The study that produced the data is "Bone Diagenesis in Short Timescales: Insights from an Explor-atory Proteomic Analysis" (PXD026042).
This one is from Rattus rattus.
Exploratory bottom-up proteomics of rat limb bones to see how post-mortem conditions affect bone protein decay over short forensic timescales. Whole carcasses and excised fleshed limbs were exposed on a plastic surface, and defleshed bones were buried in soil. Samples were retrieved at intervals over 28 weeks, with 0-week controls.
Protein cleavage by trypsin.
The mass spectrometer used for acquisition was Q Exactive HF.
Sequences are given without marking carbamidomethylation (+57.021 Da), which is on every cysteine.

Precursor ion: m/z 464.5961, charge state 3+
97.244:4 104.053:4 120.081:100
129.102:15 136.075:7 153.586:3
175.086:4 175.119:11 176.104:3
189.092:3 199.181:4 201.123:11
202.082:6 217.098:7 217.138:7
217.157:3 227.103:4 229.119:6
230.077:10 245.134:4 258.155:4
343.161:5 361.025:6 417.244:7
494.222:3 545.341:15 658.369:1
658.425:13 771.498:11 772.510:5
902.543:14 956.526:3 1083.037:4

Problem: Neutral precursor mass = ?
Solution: That works out to 1390.766 Da: (m/z − 1.00728) × 3.

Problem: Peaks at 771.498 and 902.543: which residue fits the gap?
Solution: gap=131.045; residue=methionine (M); residue mass=131.040

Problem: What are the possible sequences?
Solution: FNDIMLLKLER
Confidence: very strong, 99%

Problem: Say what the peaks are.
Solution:
104.05: imm. M
120.08: imm. F
175.12: y1
201.12: DI-CO internal
202.08: ND-CO internal
229.12: DI internal
230.08: ND internal
343.16: NDI internal
417.24: y3
545.34: y4
658.43: y5
771.50: y6
902.54: y7

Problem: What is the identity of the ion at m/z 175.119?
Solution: The ion observed at m/z 175.119 is y1. It represents the last residue (R), charge 1+.

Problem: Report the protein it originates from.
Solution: Granzyme-like protein 2 (Mcpt10, Q06606, Rattus norvegicus), residues 106 to 116 (shared; other genes: 5).

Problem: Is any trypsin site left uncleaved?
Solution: The enzyme failed to cut after K8, giving a count of 1.